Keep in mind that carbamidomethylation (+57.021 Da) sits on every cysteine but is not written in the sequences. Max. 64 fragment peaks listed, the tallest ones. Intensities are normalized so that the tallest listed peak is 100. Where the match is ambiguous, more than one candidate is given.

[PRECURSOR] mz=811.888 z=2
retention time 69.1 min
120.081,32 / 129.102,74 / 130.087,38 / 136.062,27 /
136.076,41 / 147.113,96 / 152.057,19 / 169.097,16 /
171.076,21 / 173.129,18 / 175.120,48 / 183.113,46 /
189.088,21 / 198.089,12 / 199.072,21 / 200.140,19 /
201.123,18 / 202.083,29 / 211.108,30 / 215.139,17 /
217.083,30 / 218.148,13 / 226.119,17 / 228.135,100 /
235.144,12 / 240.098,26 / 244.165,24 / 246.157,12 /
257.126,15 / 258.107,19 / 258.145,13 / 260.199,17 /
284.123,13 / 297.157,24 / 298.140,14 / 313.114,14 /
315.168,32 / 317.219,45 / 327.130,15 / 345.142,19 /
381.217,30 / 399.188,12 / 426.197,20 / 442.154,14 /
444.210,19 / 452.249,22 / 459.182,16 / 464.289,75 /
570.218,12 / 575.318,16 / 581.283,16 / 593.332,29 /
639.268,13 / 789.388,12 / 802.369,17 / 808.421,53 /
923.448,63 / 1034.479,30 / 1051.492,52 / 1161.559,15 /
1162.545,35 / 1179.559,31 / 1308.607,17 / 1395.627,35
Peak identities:
y1 +K: 147.11
y2 +L: 260.20
y3 +G: 317.22
y4 +F: 464.29
y5 +E: 593.33
y7 +SQ: 808.42
y8 +D: 923.45
y10 +QQ: 1179.56
y11 +E: 1308.61
y12 +S: 1395.63
b2 +LN: 228.14
b3 +S: 315.17
b4 +E: 444.21
y1-H2O: 129.10
y1-NH3: 130.09
y5-H2O: 575.32
y9-NH3: 1034.48
y10-H2O: 1161.56
y10-NH3: 1162.55
y10-H2O++: 581.28
b2-NH3: 211.11
b3-H2O: 297.16
b3-NH3: 298.14
b4-H2O: 426.20
a2: 200.14
int. SE-CO: 189.09
int. SE-H2O: 199.07
int. NS: 202.08
int. SE: 217.08
int. EQ-H2O: 240.10
int. QQ: 257.13
int. EQ: 258.11
int. SEQ-H2O: 327.13
int. SEQ: 345.14
int. NSEQ: 459.18
imm. F: 120.08
First choice: LNSEQQDSQEFGLK (0.99)
Theoretical neutral mass: 1621.7584 Da; Intensity explained: 67%; Source protein: Ubiquitin carboxyl-terminal hydrolase usp-48 (usp-48, G5ECC7); Position in protein: 189-202; Taxon: Caenorhabditis elegans; Order not fixed by the main ion series: L1-N2, S8-Q9

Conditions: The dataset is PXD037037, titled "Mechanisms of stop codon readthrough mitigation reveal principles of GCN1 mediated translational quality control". Organisms in this study: Caenorhabditis elegans and Homo sapiens. The protein sample was treated with trypsin for digestion. Which instrument and fragmentation? Q Exactive HF and HCD.